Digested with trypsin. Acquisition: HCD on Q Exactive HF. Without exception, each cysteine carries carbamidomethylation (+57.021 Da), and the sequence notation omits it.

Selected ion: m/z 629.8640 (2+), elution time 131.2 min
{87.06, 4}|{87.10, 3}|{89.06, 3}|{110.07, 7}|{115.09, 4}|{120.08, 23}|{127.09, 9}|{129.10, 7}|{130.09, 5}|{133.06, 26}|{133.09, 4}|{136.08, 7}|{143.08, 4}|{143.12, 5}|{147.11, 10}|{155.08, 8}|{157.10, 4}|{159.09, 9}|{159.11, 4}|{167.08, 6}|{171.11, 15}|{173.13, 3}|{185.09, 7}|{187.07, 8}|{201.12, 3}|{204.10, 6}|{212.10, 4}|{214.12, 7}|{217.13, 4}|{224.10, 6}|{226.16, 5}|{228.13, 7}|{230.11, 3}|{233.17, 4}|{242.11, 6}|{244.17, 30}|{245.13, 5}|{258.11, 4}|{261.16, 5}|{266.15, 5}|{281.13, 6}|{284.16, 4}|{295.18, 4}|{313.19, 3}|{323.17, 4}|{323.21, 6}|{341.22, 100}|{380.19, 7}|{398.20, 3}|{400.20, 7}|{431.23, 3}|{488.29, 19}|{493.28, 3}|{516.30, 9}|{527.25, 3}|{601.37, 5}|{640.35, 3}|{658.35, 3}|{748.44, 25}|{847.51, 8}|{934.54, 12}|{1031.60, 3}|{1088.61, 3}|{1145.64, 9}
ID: LGGPSVFIFPPK 50%; alternatively LGGPSVFLFPPK 50%
The sequence fits with Ile and with Leu.
Measured neutral mass: 1257.713 Da
Peaks accounted for, assuming the first: 341.22: y3 | 244.17: y2 | 748.44: y6 | 120.08: imm. F | 488.29: y4 | 171.11: b2 | 934.54: y8 | 147.11: y1 | 1145.64: y11 | 127.09: int(GP-CO) | 516.30: y9++ | 847.51: y7 | 155.08: int(GP) | 185.09: int(PS) | 129.10: y1-H2O | 228.13: b3 | 242.11: int(GPS) | 167.08: int(PS-H2O) | 224.10: int(GPS-H2O) | 323.21: y3-H2O | 143.12: a2 | 226.16: y2-H2O | 245.13: int(FP) | 130.09: y1-NH3 | 601.37: y5 | 266.15: int(PSV-H2O) | 261.16: int(FI) | 217.13: int(FP-CO) | 212.10: int(GGP) | 157.10: int(PS-CO) | 233.17: int(FI-CO) | 284.16: int(PSV) | 1031.60: y9 | 640.35: b7-H2O | 1088.61: y10 | 493.28: b6-H2O | 658.35: b7 | 431.23: int(PSVF)